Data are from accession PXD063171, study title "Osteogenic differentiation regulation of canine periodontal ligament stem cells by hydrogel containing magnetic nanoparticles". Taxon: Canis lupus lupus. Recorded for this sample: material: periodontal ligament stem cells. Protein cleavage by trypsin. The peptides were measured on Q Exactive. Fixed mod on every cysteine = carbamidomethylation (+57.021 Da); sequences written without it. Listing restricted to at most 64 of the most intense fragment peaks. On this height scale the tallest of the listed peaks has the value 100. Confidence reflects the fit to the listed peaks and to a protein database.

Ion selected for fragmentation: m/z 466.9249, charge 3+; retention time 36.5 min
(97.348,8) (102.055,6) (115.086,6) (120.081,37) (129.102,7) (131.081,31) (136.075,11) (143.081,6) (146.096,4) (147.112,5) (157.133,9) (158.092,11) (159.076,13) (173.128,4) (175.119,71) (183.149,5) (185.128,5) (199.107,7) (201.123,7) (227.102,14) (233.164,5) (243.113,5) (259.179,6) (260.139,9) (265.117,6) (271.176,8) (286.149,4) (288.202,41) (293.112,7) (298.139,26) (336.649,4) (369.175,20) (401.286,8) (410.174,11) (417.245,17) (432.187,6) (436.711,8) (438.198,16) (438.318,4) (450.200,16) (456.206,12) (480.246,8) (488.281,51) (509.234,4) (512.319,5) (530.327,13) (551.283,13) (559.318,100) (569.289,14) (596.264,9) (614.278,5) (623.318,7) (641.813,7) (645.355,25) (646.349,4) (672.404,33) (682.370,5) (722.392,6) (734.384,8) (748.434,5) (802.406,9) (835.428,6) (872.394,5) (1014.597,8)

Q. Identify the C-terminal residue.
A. That is arginine (R).

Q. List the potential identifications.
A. SAPEAASLLAAELR
Confidence: high

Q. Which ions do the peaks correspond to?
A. Imm-E = 102.055, AA-CO internal = 115.086, a2 = 131.081, AA internal = 143.081, LA-CO internal = 157.133, y1-NH3 = 158.092, b2 = 159.076, SL-CO internal = 173.128, y1 = 175.119, LA internal = 185.128, PE-CO internal = 199.107, SL internal = 201.123, PE internal = 227.102, y2-NH3 = 271.176, y2 = 288.202, APE internal = 298.139, APEA internal = 369.175, y3 = 417.245, b5-H2O = 438.198, b5 = 456.206, y4 = 488.281, b6-H2O = 509.234, y5 = 559.318, PEAASL internal = 569.289, b7-H2O = 596.264, b7 = 614.278, y6 = 672.404, y10 = 1014.597